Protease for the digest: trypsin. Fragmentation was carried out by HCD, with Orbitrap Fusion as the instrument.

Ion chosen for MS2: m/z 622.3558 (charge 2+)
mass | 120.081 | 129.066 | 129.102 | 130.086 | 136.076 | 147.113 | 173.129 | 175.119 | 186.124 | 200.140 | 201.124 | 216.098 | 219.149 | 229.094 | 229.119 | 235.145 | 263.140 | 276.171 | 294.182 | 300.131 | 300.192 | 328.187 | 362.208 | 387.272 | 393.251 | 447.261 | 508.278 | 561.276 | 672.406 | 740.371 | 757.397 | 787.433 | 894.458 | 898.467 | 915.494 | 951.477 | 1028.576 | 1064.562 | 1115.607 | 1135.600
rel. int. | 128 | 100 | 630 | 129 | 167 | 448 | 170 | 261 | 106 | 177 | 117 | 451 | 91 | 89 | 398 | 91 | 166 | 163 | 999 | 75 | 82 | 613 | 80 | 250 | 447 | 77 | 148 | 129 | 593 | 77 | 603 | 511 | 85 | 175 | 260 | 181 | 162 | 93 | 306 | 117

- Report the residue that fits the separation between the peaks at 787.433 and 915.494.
  For a gap of 128.061, the match is glutamine (Q), with residue mass 128.059.

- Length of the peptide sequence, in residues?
  A total of 11 residues.

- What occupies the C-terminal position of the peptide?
  Arginine, written R.

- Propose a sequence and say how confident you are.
  KSIQN[Deamidated]GIDIVR [firm]

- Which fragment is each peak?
  y1+ (175.119), internal-DIV (328.187), y3+ (387.272), y6+ (672.406), y7+ (787.433), y8-NH3+ (898.467), y8+ (915.494), y9+ (1028.576), y10+ (1115.607)

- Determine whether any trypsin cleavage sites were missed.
  Cleavage did not occur after K1; the total is 1.

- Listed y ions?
  y1, y3, y6, y7, y8, y9 and y10.

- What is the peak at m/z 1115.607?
  mz=1115.607; ion=y10+; description=the last 10 residues (SIQNGIDIVR), charge 1+